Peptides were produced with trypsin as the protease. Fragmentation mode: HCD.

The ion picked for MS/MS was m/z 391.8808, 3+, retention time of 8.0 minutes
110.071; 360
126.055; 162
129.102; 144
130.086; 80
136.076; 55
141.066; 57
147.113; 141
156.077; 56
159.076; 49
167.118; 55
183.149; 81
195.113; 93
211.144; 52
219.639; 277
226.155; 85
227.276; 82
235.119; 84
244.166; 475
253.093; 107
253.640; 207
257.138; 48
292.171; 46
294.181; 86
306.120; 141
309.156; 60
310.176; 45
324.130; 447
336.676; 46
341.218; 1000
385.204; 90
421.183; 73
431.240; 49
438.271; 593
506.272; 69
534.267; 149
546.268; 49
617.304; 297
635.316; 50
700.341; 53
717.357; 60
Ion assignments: y1+ at 147.11, y2+ at 244.17, y3+ at 341.22, y4+ at 438.27, y4++ at 219.64, b3+ at 324.13, b4+ at 421.18, b5+ at 534.27, b6+ at 635.32, y1-H2O+ at 129.10, y1-NH3+ at 130.09, y2-H2O+ at 226.16, b3-H2O+ at 306.12, b6-H2O+ at 617.30, b6-H2O++ at 309.16, a2+ at 159.08, a5+ at 506.27, internal PP-CO at 167.12, internal PL-CO at 183.15, internal PP at 195.11, internal PL at 211.14, internal HP at 235.12, internal DH at 253.09, Imm-H at 110.07
Peptide: ADHPLTTPPPK (confidence 0.99)
Monoisotopic mass: 1172.6190 Da | Mass error: +1.4 ppm | Backbone bonds with an ion: 8 of 10 | Observed mass: 1172.621 Da | Order taken from the database: A1-H3